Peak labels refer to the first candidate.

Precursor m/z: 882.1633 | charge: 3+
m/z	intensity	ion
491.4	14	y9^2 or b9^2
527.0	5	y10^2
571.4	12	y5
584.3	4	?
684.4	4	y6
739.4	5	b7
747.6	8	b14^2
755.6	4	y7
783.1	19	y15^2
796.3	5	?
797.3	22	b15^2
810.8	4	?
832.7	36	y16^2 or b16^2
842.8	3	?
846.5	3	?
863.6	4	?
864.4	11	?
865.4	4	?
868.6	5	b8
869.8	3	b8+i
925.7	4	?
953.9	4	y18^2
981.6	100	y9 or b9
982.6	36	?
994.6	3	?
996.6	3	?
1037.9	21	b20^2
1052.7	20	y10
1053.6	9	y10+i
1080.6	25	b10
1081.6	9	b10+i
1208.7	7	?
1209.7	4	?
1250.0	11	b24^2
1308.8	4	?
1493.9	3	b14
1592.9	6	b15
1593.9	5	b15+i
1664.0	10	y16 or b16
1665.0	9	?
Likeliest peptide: VNLLDLAELVQVEGVAPEALPDLVK
Certainty: 90%
Monoisotopic mass: 2643.4735 Da
Stretches of unproven order: V1-A7, L9-V10, Q11-G14, A16-E18, P21-V24

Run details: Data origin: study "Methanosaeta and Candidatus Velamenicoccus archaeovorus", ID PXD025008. Sample details: run type: fraction series; organism: Methanosaeta and Candidatus Velamenicoccus archaeovorus (enrichment culture); material: cells; medium: methanogenic medium with limonene as carbon source; extract: 10 000 S pellet (10kS cells); fraction: gel slice 01. The protein sample was treated with trypsin for digestion. Instrument and fragmentation method: LTQ Orbitrap Velos, CID. Low-resolution MS/MS; allow 0.5 m/z on fragment masses.